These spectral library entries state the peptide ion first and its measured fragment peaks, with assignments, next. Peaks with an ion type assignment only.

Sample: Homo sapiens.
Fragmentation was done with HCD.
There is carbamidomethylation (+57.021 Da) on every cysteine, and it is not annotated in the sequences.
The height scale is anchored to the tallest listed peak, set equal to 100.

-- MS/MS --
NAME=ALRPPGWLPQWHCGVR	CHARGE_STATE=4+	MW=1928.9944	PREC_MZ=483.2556
peak,mz,I,assignment
1,101.071,7,imm Q
2,110.072,55,imm H
3,112.087,25,imm R-17
4,157.133,37,a2
5,158.092,10,y1-17
6,159.092,100,imm W
7,175.119,51,y1
8,314.653,22,y5^2+
9,317.128,7,int(CGV)
10,331.209,20,y3
11,341.225,45,b3
12,408.235,7,int(RPPG)
13,463.209,26,y7-17^2+
14,474.211,7,y4-17
15,491.237,55,y4
16,520.246,40,y8^2+
17,564.364,8,a6
18,592.357,34,b6
19,628.296,77,y5
20,750.439,71,a7
21,778.435,53,b7
22,814.373,88,y6
23,942.437,23,y7
24,1039.490,8,y8
Reliability: 99%